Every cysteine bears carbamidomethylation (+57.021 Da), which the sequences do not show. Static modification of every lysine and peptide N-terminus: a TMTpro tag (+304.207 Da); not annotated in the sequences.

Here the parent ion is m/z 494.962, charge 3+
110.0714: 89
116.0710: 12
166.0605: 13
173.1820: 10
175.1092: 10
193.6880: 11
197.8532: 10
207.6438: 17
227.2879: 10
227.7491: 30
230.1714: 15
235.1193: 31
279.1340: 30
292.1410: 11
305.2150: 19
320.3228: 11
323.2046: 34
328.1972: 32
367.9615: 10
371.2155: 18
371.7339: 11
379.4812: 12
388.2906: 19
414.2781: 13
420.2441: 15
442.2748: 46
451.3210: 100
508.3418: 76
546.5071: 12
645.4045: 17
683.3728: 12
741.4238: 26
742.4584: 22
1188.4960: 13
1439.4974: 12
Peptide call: HLGEPHGK
Probability: 99%
PTMs: only the fixed ones | Molecular formula: C54[13C]14H109N15[15N]4O17 | Theoretical neutral mass: 1481.8600 Da | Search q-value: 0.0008 | From protein: Elongin-A (ELOA, Q14241) | Order not shown by the fragments: L2-E4
Peak labels:
imm H	110.0714
int. PH	235.1193
int. PHG	292.1410
whole tag	305.2150
y3 2+	323.2046
b4 2+	371.2155
y4 2+	371.7339
a1	414.2781
b1	442.2748
y1	451.3210
y2	508.3418
y3	645.4045
b4	741.4238
y4	742.4584

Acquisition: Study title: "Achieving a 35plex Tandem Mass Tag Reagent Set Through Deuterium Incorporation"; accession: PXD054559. Species of origin: Homo sapiens. Sample conditions: material: cells. Enzyme used for proteolysis: trypsin. Fragmentation | HCD.